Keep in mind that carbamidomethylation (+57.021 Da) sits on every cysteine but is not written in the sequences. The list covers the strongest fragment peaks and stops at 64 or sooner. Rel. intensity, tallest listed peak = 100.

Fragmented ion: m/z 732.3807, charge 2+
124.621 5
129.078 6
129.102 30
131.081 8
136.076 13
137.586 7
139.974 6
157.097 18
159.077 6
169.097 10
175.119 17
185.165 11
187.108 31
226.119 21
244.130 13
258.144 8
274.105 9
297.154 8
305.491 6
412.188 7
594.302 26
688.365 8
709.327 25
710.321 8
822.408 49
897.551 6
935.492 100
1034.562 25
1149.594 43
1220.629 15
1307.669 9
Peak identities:
- 175.12: y1 +R
- 594.30: y5
- 709.33: y6 +D
- 822.41: y7 +L
- 935.49: y8 +L
- 1034.56: y9 +V
- 1149.59: y10 +N[Deamidated]
- 1220.63: y11 +A
- 1307.67: y12 +S
- 157.10: b2 +GV
- 244.13: b3 +S
- 226.12: b3-H2O
- 297.15: b4-H2O
- 412.19: b5-H2O
- 129.10: a2
- 131.08: internal-SA-CO
- 159.08: internal-SA
- 169.10: internal-VS-H2O
- 187.11: internal-VS
- 258.14: internal-VSA
- 274.11: internal-SAN[Deamidated]
- 136.08: imm. Y
Match: GVSAN[Deamidated]VLLDNAAYR, almost certain, 99%
Formula: C63H102N18O22; Calculated mass: 1462.7416 Da; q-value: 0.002; Residues whose order the peaks leave open: G1-V2, N10-Y13

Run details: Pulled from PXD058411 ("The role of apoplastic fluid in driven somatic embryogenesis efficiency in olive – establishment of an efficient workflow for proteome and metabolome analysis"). Sample organism: Olea europaea subsp. europaea. The study develops a workflow to analyse proteins and metabolites secreted by olive embryogenic cultures into their liquid conditioned medium, to explore factors affecting somatic embryogenesis competence. Secreted proteins were concentrated by lyophilization, precipitated, and identified by LC-MS/MS, while metabolites were profiled by NMR against fresh control medium. Sample details: strain: cultivar Galega vulgar, embryogenic line; material: conditioned culture medium (secretome). Protease: trypsin. The instrument was Orbitrap Exploris 240.